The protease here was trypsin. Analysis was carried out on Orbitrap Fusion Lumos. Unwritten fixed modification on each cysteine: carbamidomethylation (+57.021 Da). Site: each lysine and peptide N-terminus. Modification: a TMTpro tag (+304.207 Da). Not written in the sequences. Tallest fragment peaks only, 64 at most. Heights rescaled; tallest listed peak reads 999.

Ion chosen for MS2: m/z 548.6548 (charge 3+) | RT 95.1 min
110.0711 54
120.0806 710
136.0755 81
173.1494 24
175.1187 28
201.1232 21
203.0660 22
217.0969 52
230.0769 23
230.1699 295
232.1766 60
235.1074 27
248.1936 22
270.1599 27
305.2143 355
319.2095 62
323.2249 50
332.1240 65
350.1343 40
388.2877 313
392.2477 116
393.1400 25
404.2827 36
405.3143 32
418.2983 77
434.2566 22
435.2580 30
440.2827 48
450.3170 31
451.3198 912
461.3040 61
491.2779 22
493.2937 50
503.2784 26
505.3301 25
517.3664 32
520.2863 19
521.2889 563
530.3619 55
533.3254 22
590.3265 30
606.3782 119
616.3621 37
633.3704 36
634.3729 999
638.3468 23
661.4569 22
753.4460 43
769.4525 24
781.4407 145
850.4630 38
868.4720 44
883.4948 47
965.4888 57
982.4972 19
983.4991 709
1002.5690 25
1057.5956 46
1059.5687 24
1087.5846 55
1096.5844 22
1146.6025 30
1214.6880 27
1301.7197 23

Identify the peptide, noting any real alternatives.
SELFSDLPK 99%

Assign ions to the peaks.
y1+ = 451.3198, y3+ = 661.4569, b1+ = 392.2477, b2+ = 521.2889, b3+ = 634.3729, b4+ = 781.4407, b5+ = 868.4720, b6+ = 983.4991, b7+ = 1096.5844, y2-H2O+ = 530.3619, b2-H2O+ = 503.2784, b3-H2O+ = 616.3621, b5-H2O+ = 850.4630, b6-H2O+ = 965.4888, a2+ = 493.2937, a3+ = 606.3782, a4+ = 753.4460, internal SD = 203.0660, internal FS-H2O = 217.0969, internal FS = 235.1074, internal FSD-H2O = 332.1240, internal FSD = 350.1343, F immonium = 120.0806, tag ion = 305.2143

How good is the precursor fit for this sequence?
The m/z should be 548.6548 in theory, so the error is -0.1 ppm.

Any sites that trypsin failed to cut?
There are none.

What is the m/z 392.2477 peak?
Peak m/z 392.2477 -> b1+: the first residue (S), charge 1+.